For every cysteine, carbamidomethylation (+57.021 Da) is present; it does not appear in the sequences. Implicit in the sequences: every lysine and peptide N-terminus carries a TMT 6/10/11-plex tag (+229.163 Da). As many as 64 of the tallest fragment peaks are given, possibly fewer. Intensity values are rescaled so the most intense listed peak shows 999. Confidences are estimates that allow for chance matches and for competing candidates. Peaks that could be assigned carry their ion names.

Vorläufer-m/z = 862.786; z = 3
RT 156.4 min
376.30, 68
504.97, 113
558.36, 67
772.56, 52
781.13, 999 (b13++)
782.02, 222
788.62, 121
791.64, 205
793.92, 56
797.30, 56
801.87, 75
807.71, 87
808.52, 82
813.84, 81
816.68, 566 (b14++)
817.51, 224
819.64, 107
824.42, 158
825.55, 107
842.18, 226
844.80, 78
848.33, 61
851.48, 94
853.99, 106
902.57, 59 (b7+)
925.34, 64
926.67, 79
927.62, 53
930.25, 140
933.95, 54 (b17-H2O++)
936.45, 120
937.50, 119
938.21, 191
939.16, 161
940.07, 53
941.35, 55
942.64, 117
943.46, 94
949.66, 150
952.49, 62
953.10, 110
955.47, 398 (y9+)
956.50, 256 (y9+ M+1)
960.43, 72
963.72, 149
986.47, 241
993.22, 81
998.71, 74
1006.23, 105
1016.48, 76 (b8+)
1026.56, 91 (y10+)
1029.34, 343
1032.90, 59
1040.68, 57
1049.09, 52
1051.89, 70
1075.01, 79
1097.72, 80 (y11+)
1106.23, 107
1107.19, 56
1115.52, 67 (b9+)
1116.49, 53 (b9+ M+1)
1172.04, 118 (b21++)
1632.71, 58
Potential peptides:
  NVSTGDVNVEMNAAPGVDLTQLL (prob. 90%)
Modified residues: only the fixed ones; Share of listed intensity explained: 33%; Bond coverage: 7 of 22; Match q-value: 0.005; Protein match: Keratin, type I cytoskeletal 10 (KRT10, P13645); Protein's organism: Homo sapiens; Precursor neutral mass: 2585.336 Da; Termini: one end was not made by the enzyme; Order not shown by the fragments: N1-V7, E10-N12, P15-Q21

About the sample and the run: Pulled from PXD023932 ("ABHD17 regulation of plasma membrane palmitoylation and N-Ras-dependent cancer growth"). The sample comes from Homo sapiens. OCI-AML3 cells treated with inhibitors and metabolically labelled with 17-octadecynoic acid (17-ODYA); click-chemistry enrichment of palmitoylated proteins, digestion, likely isobaric multiplexing; Orbitrap Fusion/Fusion Lumos LC-MS/MS. Conditions of this sample: strain: OCI-AML3; material: cells. Enzyme: trypsin. Fragmentation by CID. Fragment m/z values are accurate only to about 0.5.